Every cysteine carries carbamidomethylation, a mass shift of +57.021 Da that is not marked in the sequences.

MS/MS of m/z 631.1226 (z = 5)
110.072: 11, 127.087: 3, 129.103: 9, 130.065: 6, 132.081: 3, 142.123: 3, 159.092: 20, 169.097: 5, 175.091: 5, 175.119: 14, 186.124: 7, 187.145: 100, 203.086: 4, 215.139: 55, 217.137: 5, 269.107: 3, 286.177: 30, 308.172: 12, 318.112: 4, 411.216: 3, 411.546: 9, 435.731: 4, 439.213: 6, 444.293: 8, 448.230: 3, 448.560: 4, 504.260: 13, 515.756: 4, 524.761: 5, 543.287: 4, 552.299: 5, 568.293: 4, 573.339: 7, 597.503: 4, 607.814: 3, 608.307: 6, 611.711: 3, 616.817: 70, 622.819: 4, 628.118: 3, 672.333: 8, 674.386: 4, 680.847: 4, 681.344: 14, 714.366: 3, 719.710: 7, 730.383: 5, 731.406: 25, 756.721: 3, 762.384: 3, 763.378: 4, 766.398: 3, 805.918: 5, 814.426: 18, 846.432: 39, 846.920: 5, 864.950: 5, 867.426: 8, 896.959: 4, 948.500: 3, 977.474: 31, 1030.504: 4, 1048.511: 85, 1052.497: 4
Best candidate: VAHMIEWQGWGKTPAVQPQHSHESVRR
Est. probability: 0.99
Calculated monoisotopic mass: 3150.5682 Da
Error: +2.7 ppm
Matched intensity: 40%
Cleavages seen: 16 of 26
Protein match: Protein FAM131B (FAM131B, Q86XD5)
Measured neutral mass: 3150.577 Da
Residues whose order the peaks leave open: V1-H3, W10-K12, P14-A15, S21-R26
Peak assignments:
y10++	616.817
b8-H2O	977.474
imm W	159.092
y14++	814.426
b6	681.344
y1	175.119
y8++	504.260
b3	308.172
imm H	110.072
y10+++	411.546
y11-NH3++	672.333
b7	867.426
y19+++	719.710
b4	439.213
y10-NH3++	608.307
y15++	864.950
b5	552.299
b15++	846.920
y14-NH3++	805.918
y12++	730.383
y11++	680.847
y9++	568.293
y7++	435.731
y14+++	543.287
b9	1052.497
y6-NH3	766.398
a4	411.216
y10-H2O++	607.814
y17-H2O++	948.500

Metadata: The sample was prepared from Homo sapiens. Proteins were subjected to digestion with trypsin. Which fragmentation method? HCD.